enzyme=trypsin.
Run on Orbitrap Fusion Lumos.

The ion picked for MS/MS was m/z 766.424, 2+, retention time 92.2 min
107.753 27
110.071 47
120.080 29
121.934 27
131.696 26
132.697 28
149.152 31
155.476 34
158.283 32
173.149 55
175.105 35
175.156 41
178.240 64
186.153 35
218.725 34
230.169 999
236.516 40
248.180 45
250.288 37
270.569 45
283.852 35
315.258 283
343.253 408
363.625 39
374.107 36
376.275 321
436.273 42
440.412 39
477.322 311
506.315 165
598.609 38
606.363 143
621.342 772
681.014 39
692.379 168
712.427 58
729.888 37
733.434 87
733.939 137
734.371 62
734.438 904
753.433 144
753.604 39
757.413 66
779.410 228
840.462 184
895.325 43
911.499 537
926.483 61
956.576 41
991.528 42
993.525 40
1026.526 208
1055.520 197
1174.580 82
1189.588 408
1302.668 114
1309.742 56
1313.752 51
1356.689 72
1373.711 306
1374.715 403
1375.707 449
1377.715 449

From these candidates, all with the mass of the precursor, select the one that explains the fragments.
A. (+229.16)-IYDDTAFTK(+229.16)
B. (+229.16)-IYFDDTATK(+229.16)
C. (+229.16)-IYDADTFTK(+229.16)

C, (+229.16)-IYDADTFTK(+229.16). Counting the matched b and y ions gives 9 for A, 7 for B and 11 for C.

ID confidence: almost certain, 99%
Explained peaks: y1 at 376.28, y2 at 477.32, y5 at 840.46, y6 at 911.50, y7 at 1026.53, y8 at 1189.59, b1 at 343.25, b2 at 506.32, b3 at 621.34, b4 at 692.38, b7 at 1055.52, a1 at 315.26, p-H2O++ at 757.41, Imm-F at 120.08, whole tag at 230.17